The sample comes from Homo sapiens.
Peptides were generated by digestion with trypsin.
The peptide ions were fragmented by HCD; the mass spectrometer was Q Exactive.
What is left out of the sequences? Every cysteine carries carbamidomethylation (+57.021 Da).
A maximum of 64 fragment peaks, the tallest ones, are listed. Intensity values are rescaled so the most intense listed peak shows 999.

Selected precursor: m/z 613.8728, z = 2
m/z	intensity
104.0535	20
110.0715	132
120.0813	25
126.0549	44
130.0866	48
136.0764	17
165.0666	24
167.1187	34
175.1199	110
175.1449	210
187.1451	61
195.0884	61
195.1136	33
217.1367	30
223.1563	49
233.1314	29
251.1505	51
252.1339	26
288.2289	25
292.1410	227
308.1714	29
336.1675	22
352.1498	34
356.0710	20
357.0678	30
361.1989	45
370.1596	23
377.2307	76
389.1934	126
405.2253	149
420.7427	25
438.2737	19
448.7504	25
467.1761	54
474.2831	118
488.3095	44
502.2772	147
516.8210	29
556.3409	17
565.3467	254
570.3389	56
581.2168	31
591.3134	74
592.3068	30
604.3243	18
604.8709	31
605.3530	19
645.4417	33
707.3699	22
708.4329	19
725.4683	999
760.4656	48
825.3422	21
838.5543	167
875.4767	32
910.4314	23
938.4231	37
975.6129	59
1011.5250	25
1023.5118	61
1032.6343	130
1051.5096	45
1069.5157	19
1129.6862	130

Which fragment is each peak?
110.0715 Imm-H, 167.1187 a2, 175.1199 y1, 195.0884 internal-GH, 195.1136 b2, 223.1563 internal-HI-CO, 251.1505 internal-HI, 252.1339 b3, 292.1410 internal-PGH, 308.1714 internal-GHI, 361.1989 a4, 389.1934 b4, 405.2253 internal-PGHI, 420.7427 b8²⁺, 438.2737 internal-PIQV, 474.2831 a5, 488.3095 y8²⁺, 502.2772 b5, 516.8210 y9²⁺, 565.3467 y10²⁺, 604.8709 precursor-H2O²⁺, 725.4683 y6, 838.5543 y7, 975.6129 y8, 1032.6343 y9, 1129.6862 y10

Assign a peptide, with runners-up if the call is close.
PPGHIPIQVIR [0.99]

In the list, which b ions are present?
b2, b3, b4, b5 and b8.

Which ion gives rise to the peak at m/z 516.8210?
mz=516.8210; ion=y9²⁺; description=the last 9 residues (GHIPIQVIR), charge 2+

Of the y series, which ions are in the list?
y1, y6, y7, y8, y9 and y10.

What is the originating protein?
BAG family molecular chaperone regulator 3 (BAG3, O95817), residues 333 to 343.